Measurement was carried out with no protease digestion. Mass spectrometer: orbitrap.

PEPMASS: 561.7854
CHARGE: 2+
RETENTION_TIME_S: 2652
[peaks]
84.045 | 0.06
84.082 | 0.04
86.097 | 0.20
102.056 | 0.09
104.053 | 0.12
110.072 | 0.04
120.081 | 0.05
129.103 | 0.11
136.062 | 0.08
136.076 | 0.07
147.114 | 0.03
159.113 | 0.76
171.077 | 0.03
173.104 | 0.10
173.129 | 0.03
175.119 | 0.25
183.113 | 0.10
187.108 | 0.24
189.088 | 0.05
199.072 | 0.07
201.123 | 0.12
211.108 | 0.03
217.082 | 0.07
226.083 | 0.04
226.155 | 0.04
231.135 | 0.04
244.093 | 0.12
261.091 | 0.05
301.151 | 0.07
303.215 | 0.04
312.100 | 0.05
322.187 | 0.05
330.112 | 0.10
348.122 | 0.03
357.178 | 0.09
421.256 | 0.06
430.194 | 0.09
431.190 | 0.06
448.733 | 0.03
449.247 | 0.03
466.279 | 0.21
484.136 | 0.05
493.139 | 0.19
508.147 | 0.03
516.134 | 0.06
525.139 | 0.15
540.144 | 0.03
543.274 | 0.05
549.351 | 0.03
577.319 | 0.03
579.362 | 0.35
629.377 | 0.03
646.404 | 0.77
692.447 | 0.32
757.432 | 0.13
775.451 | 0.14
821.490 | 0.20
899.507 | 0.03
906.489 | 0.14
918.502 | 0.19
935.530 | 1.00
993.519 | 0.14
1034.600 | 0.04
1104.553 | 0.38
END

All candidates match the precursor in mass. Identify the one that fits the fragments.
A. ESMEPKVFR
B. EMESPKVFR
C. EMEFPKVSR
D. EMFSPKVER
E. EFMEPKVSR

It's A: ESMEPKVFR. The counts of b and y ions that match are 10 for A, 7 for B, 3 for C, 3 for D and 2 for E.

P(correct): 0.99
Peak labels:
- immonium E-H2O, 84.045
- immonium K-NH3, 84.082
- a1, 102.056
- immonium M, 104.053
- immonium F, 120.081
- y1, 175.119
- a2, 189.088
- b2-H2O, 199.072
- b2, 217.082
- y2, 322.187
- b3-H2O, 330.112
- b3, 348.122
- y3, 421.256
- y4, 549.351
- y5-NH3, 629.377
- y5, 646.404
- y6-H2O, 757.432
- y6, 775.451
- y7, 906.489
- y8, 993.519
Looks chimeric with: SVNELIYKR [z=2] - b2 187.108, b3 301.151, y2 303.215, b4 430.194, y3 466.279, b5 543.274, y4 579.362, y5 692.447, y6 821.490, y7 935.530, y8 1034.600